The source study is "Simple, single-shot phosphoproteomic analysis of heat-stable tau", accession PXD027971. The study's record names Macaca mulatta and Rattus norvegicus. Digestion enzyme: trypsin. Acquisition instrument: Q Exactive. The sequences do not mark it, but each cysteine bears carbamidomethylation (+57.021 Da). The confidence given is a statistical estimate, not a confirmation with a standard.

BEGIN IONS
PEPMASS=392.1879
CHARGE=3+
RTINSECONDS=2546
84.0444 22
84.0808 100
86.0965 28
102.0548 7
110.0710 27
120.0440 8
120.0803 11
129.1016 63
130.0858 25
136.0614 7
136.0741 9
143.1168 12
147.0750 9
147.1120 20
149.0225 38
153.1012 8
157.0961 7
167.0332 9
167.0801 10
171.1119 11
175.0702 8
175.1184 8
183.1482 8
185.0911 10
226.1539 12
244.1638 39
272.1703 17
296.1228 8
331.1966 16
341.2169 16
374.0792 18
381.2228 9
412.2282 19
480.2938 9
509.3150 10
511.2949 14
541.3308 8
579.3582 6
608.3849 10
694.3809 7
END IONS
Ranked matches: {"TT[+79.9663]TPDVVHPK": 0.60, "TTT[+79.9663]PDVVHPK": 0.25, "T[+79.9663]TTPDVVHPK": 0.10}
Positional isomers that this scan does not fully resolve.
Source protein: Oxidation resistance protein 1 (Oxr1, Q4V8B0); Species: Rattus norvegicus; Neutral mass: 1173.542 Da
What each peak is (best match):
147.1120 → y1
244.1638 → y2
381.2228 → y3
480.2938 → y4
579.3582 → y5
694.3809 → y6
129.1016 → y1-H2O
130.0858 → y1-NH3
226.1539 → y2-H2O
185.0911 → b2-H3PO4
84.0808 → imm. K-NH3
110.0710 → imm. H